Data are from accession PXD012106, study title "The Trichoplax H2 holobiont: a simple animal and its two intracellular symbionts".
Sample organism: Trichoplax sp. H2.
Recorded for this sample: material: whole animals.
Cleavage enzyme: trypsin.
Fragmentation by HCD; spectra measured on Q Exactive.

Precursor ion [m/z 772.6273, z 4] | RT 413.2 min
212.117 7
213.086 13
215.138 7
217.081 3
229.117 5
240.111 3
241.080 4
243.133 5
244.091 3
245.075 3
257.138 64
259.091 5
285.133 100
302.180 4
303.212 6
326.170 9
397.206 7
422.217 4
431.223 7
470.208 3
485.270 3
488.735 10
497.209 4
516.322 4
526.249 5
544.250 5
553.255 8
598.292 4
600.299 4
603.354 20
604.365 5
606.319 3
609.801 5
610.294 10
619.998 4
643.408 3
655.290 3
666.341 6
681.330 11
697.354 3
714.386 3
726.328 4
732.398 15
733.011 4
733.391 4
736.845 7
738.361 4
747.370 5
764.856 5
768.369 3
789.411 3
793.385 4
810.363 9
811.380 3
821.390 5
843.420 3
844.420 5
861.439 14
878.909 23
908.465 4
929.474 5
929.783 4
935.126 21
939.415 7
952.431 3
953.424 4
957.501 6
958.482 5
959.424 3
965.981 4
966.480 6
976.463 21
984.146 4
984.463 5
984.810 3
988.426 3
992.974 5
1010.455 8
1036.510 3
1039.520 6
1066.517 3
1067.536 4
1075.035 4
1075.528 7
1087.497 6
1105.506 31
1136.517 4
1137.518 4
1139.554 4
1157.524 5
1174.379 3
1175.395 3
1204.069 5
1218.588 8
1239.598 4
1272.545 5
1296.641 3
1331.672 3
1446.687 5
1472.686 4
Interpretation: HFPDLAEEAFDKQIDLIEDEESNVRK
Assignment confidence: near certain, 99%
Chemical formula: C135H207N35O48
Error: -1.0 ppm
Cleavages seen: 22 of 25
Precursor neutral mass: 3086.480 Da
Fragment assignments:
213.086	internal PD
215.138	internal IE-CO
217.081	internal ES
229.117	internal DL
241.080	internal EE-H2O
243.133	internal IE
245.075	internal ED
257.138	a2
259.091	internal EE
285.133	b2
302.180	y5 2+
303.212	y2
326.170	internal PDL
397.206	internal PDLA
422.217	y7-H2O 2+
431.223	y7 2+
470.208	b8 2+
485.270	internal DKQI
488.735	y8 2+
497.209	b4
516.322	y4
526.249	internal PDLAE
544.250	y9-H2O 2+
553.255	y9 2+
603.354	y5
609.801	y10 2+
610.294	b5
655.290	internal PDLAEE
666.341	y11 2+
681.330	b6
714.386	y6-H2O
732.398	y6
738.361	y25 4+
764.856	b13 2+
768.369	precursor-NH3 4+
810.363	b7
821.390	b14 2+
843.420	y7-H2O
844.420	y14 2+
861.439	y7
878.909	b15 2+
908.465	y15 2+
935.126	y24 3+
939.415	b8
959.424	y8-NH3
965.981	y16 2+
966.480	y16 2+ isotope
976.463	y8
984.146	y25 3+
1010.455	b9
1039.520	y17 2+
1066.517	y18-NH3 2+
1075.035	y18 2+
1075.528	y18 2+ isotope
1087.497	y9-H2O
1105.506	y9
1139.554	y19 2+
1157.524	b10
1204.069	y20 2+
1218.588	y10
1239.598	y21 2+
1272.545	b11
1331.672	y11
1446.687	y12